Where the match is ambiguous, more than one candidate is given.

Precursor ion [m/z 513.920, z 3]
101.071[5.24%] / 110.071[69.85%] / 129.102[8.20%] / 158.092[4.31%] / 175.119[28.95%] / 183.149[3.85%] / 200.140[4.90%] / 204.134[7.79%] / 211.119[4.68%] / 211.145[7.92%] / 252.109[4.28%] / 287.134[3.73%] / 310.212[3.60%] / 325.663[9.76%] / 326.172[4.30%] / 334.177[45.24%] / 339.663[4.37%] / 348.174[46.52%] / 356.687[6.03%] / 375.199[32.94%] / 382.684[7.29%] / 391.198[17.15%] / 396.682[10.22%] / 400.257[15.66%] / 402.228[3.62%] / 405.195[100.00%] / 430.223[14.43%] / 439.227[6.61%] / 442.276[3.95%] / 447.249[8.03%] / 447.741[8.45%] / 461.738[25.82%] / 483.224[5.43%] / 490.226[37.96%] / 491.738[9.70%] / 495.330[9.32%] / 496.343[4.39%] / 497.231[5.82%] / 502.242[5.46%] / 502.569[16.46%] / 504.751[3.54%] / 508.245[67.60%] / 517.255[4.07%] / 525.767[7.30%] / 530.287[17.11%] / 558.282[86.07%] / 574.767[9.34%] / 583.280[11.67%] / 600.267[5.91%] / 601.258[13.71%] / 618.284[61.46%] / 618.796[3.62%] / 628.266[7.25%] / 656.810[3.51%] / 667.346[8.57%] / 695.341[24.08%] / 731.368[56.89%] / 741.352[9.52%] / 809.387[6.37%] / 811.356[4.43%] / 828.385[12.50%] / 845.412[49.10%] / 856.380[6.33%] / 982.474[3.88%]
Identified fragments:
175.119	y1
375.199	y3
490.226	y4
618.284	y5
731.368	y6
845.412	y7
982.474	y8
491.738	y8 2+
656.810	y11 2+
430.223	b4
558.282	b5
695.341	b6
348.174	b6 2+
809.387	b7
405.195	b7 2+
461.738	b8 2+
525.767	b9 2+
583.280	b10 2+
618.796	b11 2+
158.092	y1-NH3
287.134	y2-NH3
601.258	y5-NH3
828.385	y7-NH3
483.224	y8-NH3 2+
211.119	b2-NH3
339.663	b6-NH3 2+
396.682	b7-NH3 2+
517.255	b9-NH3 2+
574.767	b10-NH3 2+
402.228	a4
530.287	a5
667.346	a6
508.245	parent-NH3 3+
252.109	internal HN
101.071	imm Q
110.071	imm H
Candidate: ARAMQHNLQDAER [near certain]
Modifications: none
Chemical formula: C61H102N24O21S
Theoretical neutral mass: 1538.7372 Da
Cleavages seen: 10 of 12
Protein: oxoglutarate dehydrogenase (succinyl-transferring) (Amuc_1693, B2UM67)
Species: Akkermansia muciniphila
Observed mass: 1538.738 Da
Order not shown by the fragments: A1-R2, A3-M4

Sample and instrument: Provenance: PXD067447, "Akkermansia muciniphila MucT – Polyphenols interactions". The sample material stems from Akkermansia muciniphila ATCC BAA-835. Digestion protease: trypsin. How were the spectra acquired? On Orbitrap Exploris 480, using HCD.